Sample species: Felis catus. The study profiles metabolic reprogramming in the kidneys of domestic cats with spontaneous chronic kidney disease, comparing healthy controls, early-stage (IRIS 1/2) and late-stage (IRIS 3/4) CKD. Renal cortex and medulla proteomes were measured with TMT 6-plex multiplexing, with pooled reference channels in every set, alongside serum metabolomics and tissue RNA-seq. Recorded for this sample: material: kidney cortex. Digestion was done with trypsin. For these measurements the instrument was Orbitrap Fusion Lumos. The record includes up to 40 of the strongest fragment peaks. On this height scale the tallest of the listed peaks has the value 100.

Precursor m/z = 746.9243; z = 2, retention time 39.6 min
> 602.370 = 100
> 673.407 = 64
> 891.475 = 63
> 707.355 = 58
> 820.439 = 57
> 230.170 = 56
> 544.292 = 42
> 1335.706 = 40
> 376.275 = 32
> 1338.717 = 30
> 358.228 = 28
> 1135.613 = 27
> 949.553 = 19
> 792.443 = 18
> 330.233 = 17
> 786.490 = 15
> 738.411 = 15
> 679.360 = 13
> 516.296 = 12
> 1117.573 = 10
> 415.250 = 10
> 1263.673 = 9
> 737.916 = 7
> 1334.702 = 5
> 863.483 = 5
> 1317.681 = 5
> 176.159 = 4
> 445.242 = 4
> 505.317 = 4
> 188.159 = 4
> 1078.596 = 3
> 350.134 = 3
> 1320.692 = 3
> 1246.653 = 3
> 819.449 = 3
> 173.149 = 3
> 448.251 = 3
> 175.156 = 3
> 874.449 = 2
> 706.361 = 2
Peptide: [+229.1629]-GQEVFTPEK[+229.1629]
Probability correct: 65%
Next best: [+229.1629]-GQEVFTEPK[+229.1629] (prob. 5%)
Assigned peaks, taking the likeliest candidate: 230.170 [whole tag]; 376.275 [y1]; 415.250 [b2]; 445.242 [int(VFTP)]; 505.317 [y2]; 516.296 [a3]; 544.292 [b3]; 602.370 [y3]; 737.916 [p-H2O^2]; 738.411 [p-NH3^2]; 863.483 [a6]; 874.449 [b6-NH3]; 891.475 [b6]; 949.553 [y6]; 1078.596 [y7]; 1117.573 [b8]